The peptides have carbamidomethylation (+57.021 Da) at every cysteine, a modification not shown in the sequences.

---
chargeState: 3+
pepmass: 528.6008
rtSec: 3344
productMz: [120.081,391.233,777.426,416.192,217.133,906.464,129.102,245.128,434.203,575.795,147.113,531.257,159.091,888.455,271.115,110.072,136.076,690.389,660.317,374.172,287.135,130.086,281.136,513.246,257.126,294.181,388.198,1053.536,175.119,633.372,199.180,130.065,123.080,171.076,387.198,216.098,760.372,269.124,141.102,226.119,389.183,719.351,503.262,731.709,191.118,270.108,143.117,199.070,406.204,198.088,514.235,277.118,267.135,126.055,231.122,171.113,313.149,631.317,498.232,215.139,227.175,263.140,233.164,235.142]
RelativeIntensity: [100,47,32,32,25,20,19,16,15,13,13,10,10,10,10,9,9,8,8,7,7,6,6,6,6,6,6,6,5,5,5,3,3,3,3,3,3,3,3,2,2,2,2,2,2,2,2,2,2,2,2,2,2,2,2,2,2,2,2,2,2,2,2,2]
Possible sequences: {"QSAFPFESGK[GG]PFK": 0.99}
Monoisotopic mass: 1582.7780 Da | Mass error: +1.6 ppm | Backbone bonds with an ion: 11 of 12 | Source protein: Galectin-3 (Lgals3, P16110) | Position in protein: 201-213 | Stretches of unproven order: Q1-S2
Assignments:
120.08 imm(F)
129.10 y1-H2O
130.09 y1-NH3
147.11 y1
198.09 b2-H2O
199.07 b2-NH3
216.10 b2
217.13 int. FP-CO
245.13 int. FP
269.12 b3-H2O
270.11 b3-NH3
277.12 int. FE
287.14 b3
294.18 y2
374.17 int. PFE
387.20 int. SGK[GG]
391.23 y3
416.19 b4-H2O
434.20 b4
503.26 a5
513.25 b5-H2O
531.26 b5
575.80 y9(2+)
633.37 y4
660.32 b6-H2O
690.39 y5
777.43 y6
888.46 y7-H2O
906.46 y7
1053.54 y8

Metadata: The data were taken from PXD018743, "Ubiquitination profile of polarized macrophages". The sample under study is from Mus musculus. Experimental condition: material: macrophages; treatment: lipopolysaccharide; extract: K-ε-GG ubiquitin remnant peptide enrichment. Protein digestion was performed with trypsin. Instrument: Q Exactive; fragmentation: HCD.